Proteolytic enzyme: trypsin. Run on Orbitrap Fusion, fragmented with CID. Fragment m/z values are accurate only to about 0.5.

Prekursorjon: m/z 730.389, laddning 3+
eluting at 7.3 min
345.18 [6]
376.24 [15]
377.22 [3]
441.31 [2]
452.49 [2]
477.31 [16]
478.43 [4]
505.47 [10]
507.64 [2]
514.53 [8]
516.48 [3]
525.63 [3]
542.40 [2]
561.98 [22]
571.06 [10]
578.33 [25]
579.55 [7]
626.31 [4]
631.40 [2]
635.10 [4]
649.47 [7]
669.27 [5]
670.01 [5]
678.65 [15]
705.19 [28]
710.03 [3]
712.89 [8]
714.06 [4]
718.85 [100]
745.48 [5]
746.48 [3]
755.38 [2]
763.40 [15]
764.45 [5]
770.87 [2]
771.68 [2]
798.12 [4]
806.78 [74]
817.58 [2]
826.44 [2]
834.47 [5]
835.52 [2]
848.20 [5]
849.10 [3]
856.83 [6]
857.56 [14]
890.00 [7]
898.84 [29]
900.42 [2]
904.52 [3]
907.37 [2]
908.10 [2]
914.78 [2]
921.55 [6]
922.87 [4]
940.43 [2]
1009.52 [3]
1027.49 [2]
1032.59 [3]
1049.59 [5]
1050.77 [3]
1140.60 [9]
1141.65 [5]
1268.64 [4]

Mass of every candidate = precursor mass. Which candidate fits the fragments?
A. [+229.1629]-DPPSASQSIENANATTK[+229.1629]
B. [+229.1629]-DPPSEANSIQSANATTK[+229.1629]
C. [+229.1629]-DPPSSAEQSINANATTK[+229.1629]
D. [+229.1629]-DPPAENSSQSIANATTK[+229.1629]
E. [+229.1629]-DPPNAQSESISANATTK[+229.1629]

(B)
In terms of matched b and y ions, the counts are 10 for A, 18 for B, 10 for C, 11 for D and 12 for E.

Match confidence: confident, 99%
Matched peaks:
y1 +K[+229.1629]: 376.24
y2 +T: 477.31
y3 +T: 578.33
y4 +A: 649.47
y5 +N: 763.40
y6 +A: 834.47
y7 +S: 921.55
y8 +Q: 1049.59
y16++: 922.87
b1 +[+229.1629]-D: 345.18
b4 +PPS: 626.31
b5 +E: 755.38
b6 +A: 826.44
b7 +N: 940.43
b8 +S: 1027.49
b9 +I: 1140.60
b9++: 571.06
b10 +Q: 1268.64
b11++ +S: 678.65
b13++ +AN: 770.87
b14++ +A: 806.78
y4-H2O: 631.40
y5-H2O: 745.48
y7-NH3: 904.52
b8-H2O++: 505.47
b9-H2O++: 561.98
b11-H2O++: 669.27
b12-H2O++ or b12-NH3++: 705.19
b16-H2O++ or b16-NH3++: 898.84
y1 M+1: 377.22
y2 M+1: 478.43
y5 M+1: 764.45
y6 M+1: 835.52
y8 M+1: 1050.77
b9 M+1: 1141.65